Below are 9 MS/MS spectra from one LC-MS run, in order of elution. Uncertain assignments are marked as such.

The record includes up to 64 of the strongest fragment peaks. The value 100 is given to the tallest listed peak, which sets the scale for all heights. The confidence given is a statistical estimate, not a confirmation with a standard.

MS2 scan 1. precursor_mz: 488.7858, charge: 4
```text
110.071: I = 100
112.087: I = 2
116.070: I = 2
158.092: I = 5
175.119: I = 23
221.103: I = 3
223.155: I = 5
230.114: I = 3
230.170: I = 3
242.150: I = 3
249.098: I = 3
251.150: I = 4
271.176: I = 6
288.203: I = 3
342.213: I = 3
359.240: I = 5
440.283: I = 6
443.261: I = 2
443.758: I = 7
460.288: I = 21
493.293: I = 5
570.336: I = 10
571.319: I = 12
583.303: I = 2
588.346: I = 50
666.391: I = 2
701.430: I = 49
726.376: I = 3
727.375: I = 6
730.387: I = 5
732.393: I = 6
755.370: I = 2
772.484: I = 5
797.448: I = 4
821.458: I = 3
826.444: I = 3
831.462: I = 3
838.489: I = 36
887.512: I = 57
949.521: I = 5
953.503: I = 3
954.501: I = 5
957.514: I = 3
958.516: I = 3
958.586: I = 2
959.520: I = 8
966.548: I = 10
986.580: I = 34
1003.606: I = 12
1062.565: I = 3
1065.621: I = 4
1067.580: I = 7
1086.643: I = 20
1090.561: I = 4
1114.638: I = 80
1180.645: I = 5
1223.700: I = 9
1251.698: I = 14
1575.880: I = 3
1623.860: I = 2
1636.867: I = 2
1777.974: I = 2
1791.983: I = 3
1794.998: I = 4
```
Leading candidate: no reliable match

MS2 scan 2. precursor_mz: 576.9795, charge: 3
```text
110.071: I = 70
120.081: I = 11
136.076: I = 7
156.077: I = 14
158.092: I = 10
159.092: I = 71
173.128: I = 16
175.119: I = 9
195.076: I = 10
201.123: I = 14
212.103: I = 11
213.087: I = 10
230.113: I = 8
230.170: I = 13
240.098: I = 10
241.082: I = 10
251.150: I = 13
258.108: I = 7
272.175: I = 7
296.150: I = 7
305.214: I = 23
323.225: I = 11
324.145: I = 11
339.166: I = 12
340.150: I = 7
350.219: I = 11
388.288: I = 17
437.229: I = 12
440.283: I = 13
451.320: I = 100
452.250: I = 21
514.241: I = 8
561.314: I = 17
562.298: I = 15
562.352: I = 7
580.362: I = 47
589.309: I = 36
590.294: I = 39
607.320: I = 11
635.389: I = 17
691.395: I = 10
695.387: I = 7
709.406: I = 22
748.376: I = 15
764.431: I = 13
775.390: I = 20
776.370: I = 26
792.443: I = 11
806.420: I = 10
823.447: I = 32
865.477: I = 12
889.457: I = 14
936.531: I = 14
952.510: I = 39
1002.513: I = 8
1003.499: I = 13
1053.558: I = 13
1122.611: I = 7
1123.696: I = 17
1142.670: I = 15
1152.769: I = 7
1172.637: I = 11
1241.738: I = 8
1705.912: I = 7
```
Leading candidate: QEVLHWLNEEK(tmtpro)
How sure: 99%
Mass error: -0.0 ppm; Source protein: Protein phosphatase 6, regulatory subunit 2 (Ppp6r2, A0A0G2JV49)
Interpreted peaks:
| m/z | ion |
|---|---|
| 451.320 | y1 |
| 580.362 | y2 |
| 709.406 | y3 |
| 823.447 | y4 |
| 936.531 | y5 |
| 1122.611 | y6 |
| 258.108 | b2 |
| 607.320 | b5 |
| 562.352 | y2-H2O |
| 691.395 | y3-H2O |
| 806.420 | y4-NH3 |
| 240.098 | b2-H2O |
| 241.082 | b2-NH3 |
| 339.166 | b3-H2O |
| 340.150 | b3-NH3 |
| 452.250 | b4-H2O |
| 589.309 | b5-H2O |
| 590.294 | b5-NH3 |
| 775.390 | b6-H2O |
| 776.370 | b6-NH3 |
| 889.457 | b7-NH3 |
| 1002.513 | b8-H2O |
| 1003.499 | b8-NH3 |
| 230.113 | a2 |
| 251.150 | int(LH) |
| 296.150 | int(HW-CO) |
| 324.145 | int(HW) |
| 350.219 | int(VLH) |
| 437.229 | int(LHW) |
| 110.071 | Imm-H |
| 159.092 | Imm-W |
| 305.214 | cleaved tag |

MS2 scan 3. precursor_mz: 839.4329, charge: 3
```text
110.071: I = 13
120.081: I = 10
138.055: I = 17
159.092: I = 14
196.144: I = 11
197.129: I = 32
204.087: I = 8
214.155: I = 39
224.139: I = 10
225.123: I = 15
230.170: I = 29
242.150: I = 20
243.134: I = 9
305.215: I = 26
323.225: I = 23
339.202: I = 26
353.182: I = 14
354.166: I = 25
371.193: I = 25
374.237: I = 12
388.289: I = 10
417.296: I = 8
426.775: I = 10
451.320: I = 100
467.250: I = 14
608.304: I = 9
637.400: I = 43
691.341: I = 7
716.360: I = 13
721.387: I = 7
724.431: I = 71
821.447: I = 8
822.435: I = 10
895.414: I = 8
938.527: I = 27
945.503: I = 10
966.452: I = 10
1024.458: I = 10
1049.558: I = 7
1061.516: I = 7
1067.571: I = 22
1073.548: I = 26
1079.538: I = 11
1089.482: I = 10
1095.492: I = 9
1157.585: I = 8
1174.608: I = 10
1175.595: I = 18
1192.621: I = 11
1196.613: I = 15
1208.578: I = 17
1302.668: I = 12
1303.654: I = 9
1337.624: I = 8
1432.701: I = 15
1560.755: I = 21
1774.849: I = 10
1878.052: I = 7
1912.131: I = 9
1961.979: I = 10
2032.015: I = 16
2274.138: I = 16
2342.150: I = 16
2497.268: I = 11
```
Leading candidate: (tmtpro)-QLELACETQEEVDSWK(tmtpro)
How sure: 90%
Mass error: +0.3 ppm
Interpreted peaks:
| m/z | ion |
|---|---|
| 451.320 | y1 |
| 637.400 | y2 |
| 724.431 | y3 |
| 938.527 | y5 |
| 1067.571 | y6 |
| 1196.613 | y7 |
| 1192.621 | b8 |
| 821.447 | y4-H2O |
| 822.435 | y4-NH3 |
| 1049.558 | y6-H2O |
| 945.503 | b6-NH3 |
| 1174.608 | b8-H2O |
| 1175.595 | b8-NH3 |
| 1302.668 | b9-H2O |
| 1303.654 | b9-NH3 |
| 1432.701 | b10-NH3 |
| 1560.755 | b11-H2O |
| 1774.849 | b13-H2O |
| 225.123 | int(LE-H2O) |
| 243.134 | int(LE) |
| 159.092 | Imm-W |
| 305.215 | cleaved tag |

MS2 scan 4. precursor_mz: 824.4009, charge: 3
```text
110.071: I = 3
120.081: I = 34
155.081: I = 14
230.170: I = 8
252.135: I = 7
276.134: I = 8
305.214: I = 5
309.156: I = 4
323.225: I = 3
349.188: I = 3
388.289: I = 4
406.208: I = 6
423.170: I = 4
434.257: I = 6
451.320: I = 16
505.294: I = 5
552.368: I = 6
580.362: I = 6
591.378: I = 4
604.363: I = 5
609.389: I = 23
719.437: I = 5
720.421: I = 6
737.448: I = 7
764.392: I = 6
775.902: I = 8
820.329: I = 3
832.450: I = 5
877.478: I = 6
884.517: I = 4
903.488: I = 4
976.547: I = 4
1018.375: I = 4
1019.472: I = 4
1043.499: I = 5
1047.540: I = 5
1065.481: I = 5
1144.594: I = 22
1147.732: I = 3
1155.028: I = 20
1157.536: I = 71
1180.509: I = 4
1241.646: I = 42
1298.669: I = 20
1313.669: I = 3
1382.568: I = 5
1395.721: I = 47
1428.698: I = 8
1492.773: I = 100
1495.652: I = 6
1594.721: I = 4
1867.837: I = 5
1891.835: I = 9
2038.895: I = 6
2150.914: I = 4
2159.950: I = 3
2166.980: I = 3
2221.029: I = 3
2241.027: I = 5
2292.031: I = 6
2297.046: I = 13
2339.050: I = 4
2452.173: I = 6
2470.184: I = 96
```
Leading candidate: (tmtpro)-EAVC(cam)IVLSDDTC(cam)SDEK(tmtpro), carrying a sodium ion in place of a proton (+21.982 Da) at an undetermined site
How sure: 40%
Interpreted peaks:
| m/z | ion |
|---|---|
| 451.320 | y1 |
| 580.362 | y2 |
| 1043.499 | y6 |
| 1180.509 | y7 |
| 1382.568 | y9 |
| 1495.652 | y10 |
| 1594.721 | y11 |
| 1867.837 | y13 |
| 1019.472 | y15++ |
| 434.257 | b1 |
| 505.294 | b2 |
| 604.363 | b3 |
| 764.392 | b4 |
| 877.478 | b5 |
| 976.547 | b6 |
| 1428.698 | b10 |
| 1891.835 | b14 |
| 305.214 | cleaved tag |

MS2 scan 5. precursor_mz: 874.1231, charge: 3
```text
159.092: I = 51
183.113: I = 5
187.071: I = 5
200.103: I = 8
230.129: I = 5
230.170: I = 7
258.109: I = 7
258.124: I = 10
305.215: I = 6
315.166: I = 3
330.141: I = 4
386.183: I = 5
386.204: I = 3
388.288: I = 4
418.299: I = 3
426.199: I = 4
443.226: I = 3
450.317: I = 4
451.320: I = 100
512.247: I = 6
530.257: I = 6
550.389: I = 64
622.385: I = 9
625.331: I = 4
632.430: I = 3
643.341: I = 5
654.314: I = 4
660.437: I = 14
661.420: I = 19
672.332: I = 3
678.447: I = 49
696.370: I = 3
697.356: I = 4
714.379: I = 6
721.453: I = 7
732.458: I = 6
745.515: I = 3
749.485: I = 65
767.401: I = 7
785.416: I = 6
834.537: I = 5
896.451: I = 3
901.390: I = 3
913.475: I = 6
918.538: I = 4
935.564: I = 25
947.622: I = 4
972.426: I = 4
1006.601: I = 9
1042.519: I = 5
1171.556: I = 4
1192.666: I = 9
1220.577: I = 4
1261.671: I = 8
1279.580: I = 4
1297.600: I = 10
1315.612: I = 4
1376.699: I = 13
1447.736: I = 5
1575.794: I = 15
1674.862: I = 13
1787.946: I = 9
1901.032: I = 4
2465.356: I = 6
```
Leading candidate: LSQNSLAAQEEGSLGEAWAQVK(tmtpro)
How sure: 99%
Mass error: +0.4 ppm; Source protein: Growth arrest-specific protein 7 (Gas7, O55148)
Interpreted peaks:
| m/z | ion |
|---|---|
| 451.320 | y1 |
| 550.389 | y2 |
| 678.447 | y3 |
| 749.485 | y4 |
| 935.564 | y5 |
| 1006.601 | y6 |
| 1192.666 | y8 |
| 443.226 | b4 |
| 530.257 | b5 |
| 643.341 | b6 |
| 714.379 | b7 |
| 785.416 | b8 |
| 913.475 | b9 |
| 1042.519 | b10 |
| 1171.556 | b11 |
| 1315.612 | b13 |
| 660.437 | y3-H2O |
| 661.420 | y3-NH3 |
| 732.458 | y4-NH3 |
| 918.538 | y5-NH3 |
| 183.113 | b2-H2O |
| 426.199 | b4-NH3 |
| 512.247 | b5-H2O |
| 625.331 | b6-H2O |
| 696.370 | b7-H2O |
| 697.356 | b7-NH3 |
| 767.401 | b8-H2O |
| 896.451 | b9-NH3 |
| 1297.600 | b13-H2O |
| 187.071 | int(EG) |
| 200.103 | int(AQ) |
| 230.129 | int(AW-CO) |
| 258.109 | int(QE) |
| 258.124 | int(AW) |
| 315.166 | int(NSL) |
| 330.141 | int(SQN) |
| 386.183 | int(WAQ) |
| 386.204 | int(NSLA) |
| 159.092 | Imm-W |
| 305.215 | cleaved tag |

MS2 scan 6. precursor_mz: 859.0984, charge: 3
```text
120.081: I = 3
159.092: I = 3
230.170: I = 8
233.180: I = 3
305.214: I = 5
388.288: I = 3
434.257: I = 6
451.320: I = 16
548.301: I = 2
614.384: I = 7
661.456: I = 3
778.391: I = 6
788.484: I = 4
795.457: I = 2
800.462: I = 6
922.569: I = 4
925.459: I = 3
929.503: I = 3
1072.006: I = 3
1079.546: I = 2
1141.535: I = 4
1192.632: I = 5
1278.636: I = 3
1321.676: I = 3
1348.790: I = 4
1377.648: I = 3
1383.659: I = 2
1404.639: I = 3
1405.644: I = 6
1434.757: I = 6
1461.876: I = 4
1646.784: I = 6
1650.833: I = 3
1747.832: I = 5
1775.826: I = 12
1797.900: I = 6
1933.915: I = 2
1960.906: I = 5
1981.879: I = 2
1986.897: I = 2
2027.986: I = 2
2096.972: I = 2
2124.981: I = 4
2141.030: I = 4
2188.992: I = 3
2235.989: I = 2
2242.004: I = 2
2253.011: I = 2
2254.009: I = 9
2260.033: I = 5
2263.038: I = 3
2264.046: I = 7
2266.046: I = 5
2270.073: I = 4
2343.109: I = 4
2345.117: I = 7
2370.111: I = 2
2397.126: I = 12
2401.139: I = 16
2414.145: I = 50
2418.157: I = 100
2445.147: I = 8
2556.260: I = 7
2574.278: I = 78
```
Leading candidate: unknown

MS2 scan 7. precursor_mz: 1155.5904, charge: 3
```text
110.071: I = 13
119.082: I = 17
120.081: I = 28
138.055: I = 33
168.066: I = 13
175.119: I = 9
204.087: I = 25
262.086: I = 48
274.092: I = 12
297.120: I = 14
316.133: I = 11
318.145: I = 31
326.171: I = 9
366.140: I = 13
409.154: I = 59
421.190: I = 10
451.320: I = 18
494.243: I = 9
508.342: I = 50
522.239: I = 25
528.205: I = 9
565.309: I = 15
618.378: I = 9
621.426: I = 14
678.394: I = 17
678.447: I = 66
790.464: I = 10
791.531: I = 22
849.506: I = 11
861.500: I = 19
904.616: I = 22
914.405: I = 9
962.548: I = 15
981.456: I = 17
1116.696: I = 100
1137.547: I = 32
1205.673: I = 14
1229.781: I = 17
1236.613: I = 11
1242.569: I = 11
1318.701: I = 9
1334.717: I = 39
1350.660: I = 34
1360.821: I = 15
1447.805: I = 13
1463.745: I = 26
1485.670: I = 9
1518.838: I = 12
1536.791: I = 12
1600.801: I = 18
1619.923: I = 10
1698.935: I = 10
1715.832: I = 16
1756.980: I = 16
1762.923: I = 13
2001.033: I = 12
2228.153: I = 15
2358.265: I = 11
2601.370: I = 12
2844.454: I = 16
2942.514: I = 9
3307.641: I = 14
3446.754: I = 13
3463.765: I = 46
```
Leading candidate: TC(cam)FLVNEGWSQLAAMHC(cam)VMLPDLLGLGK(tmtpro)
How sure: 99%
Mass error: +1.3 ppm; Source protein: WD repeat-containing protein 7 (Wdr7, Q9ERH3)
Interpreted peaks:
| m/z | ion |
|---|---|
| 451.320 | y1 |
| 508.342 | y2 |
| 621.426 | y3 |
| 678.447 | y4 |
| 791.531 | y5 |
| 904.616 | y6 |
| 1116.696 | y8 |
| 1229.781 | y9 |
| 1360.821 | y10 |
| 1619.923 | y12 |
| 1756.980 | y13 |
| 2358.265 | y19 |
| 2601.370 | y21 |
| 2844.454 | y23 |
| 262.086 | b2 |
| 409.154 | b3 |
| 522.239 | b4 |
| 1463.745 | y24-NH3++ |
| 494.243 | a4 |
| 326.171 | int(LPD) |
| 421.190 | int(C(cam)FL) |
| 528.205 | int(MHC(cam)V) |
| 110.071 | Imm-H |
| 120.081 | Imm-F |

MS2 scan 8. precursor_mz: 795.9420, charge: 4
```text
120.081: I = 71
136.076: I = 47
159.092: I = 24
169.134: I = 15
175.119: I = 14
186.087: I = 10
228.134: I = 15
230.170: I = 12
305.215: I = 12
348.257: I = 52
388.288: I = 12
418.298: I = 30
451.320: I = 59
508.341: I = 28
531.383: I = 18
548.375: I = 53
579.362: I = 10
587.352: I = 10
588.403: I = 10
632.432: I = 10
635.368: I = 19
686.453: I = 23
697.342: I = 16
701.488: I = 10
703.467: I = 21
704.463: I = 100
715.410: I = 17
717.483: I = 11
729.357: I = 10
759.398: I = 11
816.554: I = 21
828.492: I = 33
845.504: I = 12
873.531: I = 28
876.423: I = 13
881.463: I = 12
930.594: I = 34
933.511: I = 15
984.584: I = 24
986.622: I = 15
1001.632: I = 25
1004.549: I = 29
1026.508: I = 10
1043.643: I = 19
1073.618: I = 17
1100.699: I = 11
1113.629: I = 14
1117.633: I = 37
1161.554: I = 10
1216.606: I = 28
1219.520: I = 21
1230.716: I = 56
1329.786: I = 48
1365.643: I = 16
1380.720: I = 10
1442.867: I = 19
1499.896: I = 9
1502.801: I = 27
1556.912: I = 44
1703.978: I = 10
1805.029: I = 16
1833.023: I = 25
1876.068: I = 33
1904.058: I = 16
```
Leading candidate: (tmtpro)-TYNIHALLVIGGFEAYEGVLQLVEAR isolated at M+1
How sure: 99%
Source protein: ATP-dependent 6-phosphofructokinase, liver type (Pfkl, P30835)
Interpreted peaks:
| m/z | ion |
|---|---|
| 175.119 | y1 |
| 587.352 | y5 |
| 715.410 | y6 |
| 828.492 | y7 |
| 984.584 | y9 |
| 1113.629 | y10 |
| 933.511 | b5 |
| 1004.549 | b6 |
| 1117.633 | b7 |
| 1230.716 | b8 |
| 1329.786 | b9 |
| 1442.867 | b10 |
| 1499.896 | b11 |
| 1556.912 | b12 |
| 1703.978 | b13 |
| 1833.023 | b14 |
| 1904.058 | b15 |
| 1805.029 | a14 |
| 1876.068 | a15 |
| 228.134 | int(IGG) |
| 120.081 | Imm-F |
| 136.076 | Imm-Y |
| 305.215 | cleaved tag |

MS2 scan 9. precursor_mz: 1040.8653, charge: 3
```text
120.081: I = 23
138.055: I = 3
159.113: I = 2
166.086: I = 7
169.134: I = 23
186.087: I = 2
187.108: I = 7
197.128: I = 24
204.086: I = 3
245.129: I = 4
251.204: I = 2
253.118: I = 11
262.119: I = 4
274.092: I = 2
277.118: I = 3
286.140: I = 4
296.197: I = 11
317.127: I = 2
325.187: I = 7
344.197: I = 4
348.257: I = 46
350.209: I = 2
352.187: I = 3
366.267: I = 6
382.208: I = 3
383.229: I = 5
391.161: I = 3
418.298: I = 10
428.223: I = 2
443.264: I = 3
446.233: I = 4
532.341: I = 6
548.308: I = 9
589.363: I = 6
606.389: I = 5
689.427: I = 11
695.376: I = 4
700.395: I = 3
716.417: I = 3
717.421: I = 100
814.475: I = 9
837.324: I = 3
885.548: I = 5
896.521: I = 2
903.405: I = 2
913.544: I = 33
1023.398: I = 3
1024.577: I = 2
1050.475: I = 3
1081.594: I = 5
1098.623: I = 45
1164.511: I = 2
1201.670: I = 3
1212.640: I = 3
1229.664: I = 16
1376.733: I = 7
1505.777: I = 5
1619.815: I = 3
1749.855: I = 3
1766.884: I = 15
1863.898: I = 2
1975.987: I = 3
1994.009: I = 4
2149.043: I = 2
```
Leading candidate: (tmtpro)-INGQPVQGMFENFNIDGLFFPVVSF
How sure: 99%
Mass error: -0.3 ppm; Source protein: Ryanodine receptor 2 (Ryr2, B0LPN4)
Interpreted peaks:
| m/z | ion |
|---|---|
| 166.086 | y1 |
| 253.118 | y2 |
| 352.187 | y3 |
| 548.308 | y5 |
| 695.376 | y6 |
| 418.298 | b1 |
| 532.341 | b2 |
| 589.363 | b3 |
| 717.421 | b4 |
| 814.475 | b5 |
| 913.544 | b6 |
| 1098.623 | b8 |
| 1229.664 | b9 |
| 1376.733 | b10 |
| 1505.777 | b11 |
| 1619.815 | b12 |
| 1766.884 | b13 |
| 1994.009 | b15 |
| 700.395 | b4-NH3 |
| 896.521 | b6-NH3 |
| 1024.577 | b7-NH3 |
| 1081.594 | b8-NH3 |
| 1212.640 | b9-NH3 |
| 1749.855 | b13-NH3 |
| 1863.898 | b14-NH3 |
| 1975.987 | b15-H2O |
| 2149.043 | b17-NH3 |
| 689.427 | a4 |
| 885.548 | a6 |
| 1201.670 | a9 |
| 159.113 | int(VS-CO) |
| 169.134 | int(PV-CO) |
| 186.087 | int(GQ) |
| 187.108 | int(VS) |
| 197.128 | int(PV) |
| 245.129 | int(FP) |
| 262.119 | int(NF) |
| 277.118 | int(FE) |
| 286.140 | int(IDG) |
| 296.197 | int(PVV) |
| 317.127 | int(QGM) |
| 325.187 | int(QPV) |
| 344.197 | int(FPV) |
| 382.208 | int(GQPV) |
| 383.229 | int(PVVS) |
| 391.161 | int(FEN) |
| 443.264 | int(FPVV) |
| 120.081 | Imm-F |

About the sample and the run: Sample from Rattus norvegicus. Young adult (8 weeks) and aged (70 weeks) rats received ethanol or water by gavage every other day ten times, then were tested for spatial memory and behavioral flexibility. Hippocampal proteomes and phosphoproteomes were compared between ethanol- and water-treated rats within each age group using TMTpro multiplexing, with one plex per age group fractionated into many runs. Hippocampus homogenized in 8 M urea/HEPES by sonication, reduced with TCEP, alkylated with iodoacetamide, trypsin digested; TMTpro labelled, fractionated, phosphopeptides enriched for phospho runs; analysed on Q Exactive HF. Peptides were generated by digestion with trypsin. Instrument = Q Exactive HF.